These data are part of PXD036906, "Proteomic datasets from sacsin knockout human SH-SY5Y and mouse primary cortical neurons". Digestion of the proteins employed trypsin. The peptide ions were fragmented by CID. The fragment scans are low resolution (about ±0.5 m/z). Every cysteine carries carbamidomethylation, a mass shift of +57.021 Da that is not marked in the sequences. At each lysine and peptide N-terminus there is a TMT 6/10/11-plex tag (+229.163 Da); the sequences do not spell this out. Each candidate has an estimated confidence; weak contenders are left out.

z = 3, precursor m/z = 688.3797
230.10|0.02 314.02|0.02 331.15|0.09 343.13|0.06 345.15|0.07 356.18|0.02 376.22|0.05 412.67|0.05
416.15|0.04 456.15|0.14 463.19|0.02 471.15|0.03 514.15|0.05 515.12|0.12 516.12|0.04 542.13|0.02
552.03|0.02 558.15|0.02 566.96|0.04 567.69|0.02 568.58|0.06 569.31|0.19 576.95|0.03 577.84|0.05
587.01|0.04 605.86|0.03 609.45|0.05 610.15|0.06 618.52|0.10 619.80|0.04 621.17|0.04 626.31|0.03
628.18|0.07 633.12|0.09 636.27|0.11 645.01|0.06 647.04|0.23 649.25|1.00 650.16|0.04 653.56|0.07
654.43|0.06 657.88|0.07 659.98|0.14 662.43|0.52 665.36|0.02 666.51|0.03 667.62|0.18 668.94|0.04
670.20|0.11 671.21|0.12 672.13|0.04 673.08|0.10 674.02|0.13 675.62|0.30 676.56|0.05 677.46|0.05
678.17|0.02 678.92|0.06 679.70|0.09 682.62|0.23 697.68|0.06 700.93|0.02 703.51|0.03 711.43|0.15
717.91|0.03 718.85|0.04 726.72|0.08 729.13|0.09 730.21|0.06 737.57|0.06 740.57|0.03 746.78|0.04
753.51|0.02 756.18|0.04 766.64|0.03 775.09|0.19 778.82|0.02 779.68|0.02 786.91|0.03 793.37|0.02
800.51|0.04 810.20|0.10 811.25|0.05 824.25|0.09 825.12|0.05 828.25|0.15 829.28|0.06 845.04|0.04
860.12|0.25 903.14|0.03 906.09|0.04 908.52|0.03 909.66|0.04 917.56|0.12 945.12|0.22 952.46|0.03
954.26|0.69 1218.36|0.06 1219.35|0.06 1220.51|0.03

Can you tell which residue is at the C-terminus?
That is arginine (R).

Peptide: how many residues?
Number of residues: 16.

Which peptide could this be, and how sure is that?
  DAVITVPAFFNQAERR: 99%

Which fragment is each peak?
331.15 (y2) | 345.15 (b1) | 416.15 (b2) | 515.12 (b3) | 516.12 (b3 13C) | 618.52 (y10^2) | 628.18 (b4) | 667.62 (y11^2) | 682.62 (precursor-18^3) | 711.43 (b5-18) | 729.13 (b5) | 775.09 (y13^2) | 824.25 (y14^2) | 828.25 (b6) | 829.28 (b6 13C) | 860.12 (y15^2) | 945.12 (b15^2)

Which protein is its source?
Hypoxia up-regulated protein 1 (Hyou1, Q9JKR6), residues 171 to 186.

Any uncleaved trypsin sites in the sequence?
The missed-cleavage count is 1, with no cut after R15.